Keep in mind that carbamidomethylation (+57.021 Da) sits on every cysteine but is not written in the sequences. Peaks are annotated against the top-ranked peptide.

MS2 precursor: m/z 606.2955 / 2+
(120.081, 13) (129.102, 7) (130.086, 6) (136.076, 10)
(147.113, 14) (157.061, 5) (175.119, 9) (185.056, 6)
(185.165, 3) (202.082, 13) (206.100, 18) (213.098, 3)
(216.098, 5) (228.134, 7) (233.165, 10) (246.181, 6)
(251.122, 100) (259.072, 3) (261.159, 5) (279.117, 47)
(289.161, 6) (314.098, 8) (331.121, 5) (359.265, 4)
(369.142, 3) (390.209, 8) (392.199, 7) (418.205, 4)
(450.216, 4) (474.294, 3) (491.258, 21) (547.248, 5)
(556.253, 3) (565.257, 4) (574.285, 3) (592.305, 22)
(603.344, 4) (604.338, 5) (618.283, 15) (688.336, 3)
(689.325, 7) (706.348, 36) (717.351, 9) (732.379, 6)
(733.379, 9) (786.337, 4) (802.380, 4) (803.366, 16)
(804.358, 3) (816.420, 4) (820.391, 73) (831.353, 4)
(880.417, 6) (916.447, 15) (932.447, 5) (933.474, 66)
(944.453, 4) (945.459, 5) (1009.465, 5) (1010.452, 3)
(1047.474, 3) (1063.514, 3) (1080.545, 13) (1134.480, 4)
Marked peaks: y1 at 175.12; y2 at 289.16; y3 at 390.21; y4 at 491.26; y5 at 592.31; y6 at 706.35; y7 at 820.39; y8 at 933.47; y9 at 1080.55; b2 at 279.12; b3 at 392.20; y6-H2O at 688.34; y6-NH3 at 689.33; y7-H2O at 802.38; y7-NH3 at 803.37; y8-NH3 at 916.45; y9-NH3 at 1063.51; a2 at 251.12; NT internal at 216.10; LN internal at 228.13; FL-CO internal at 233.17; FL internal at 261.16; F immonium at 120.08
Ranking: {"MFLNNTTTNR": 0.99}
Mods: none
Elemental formula: C50H82N16O17S
Precursor error: -0.0 ppm
Cleavages seen: 9 of 9
Precursor neutral mass: 1210.576 Da

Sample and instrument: Fragmented using HCD. The peptides are synthetic standards.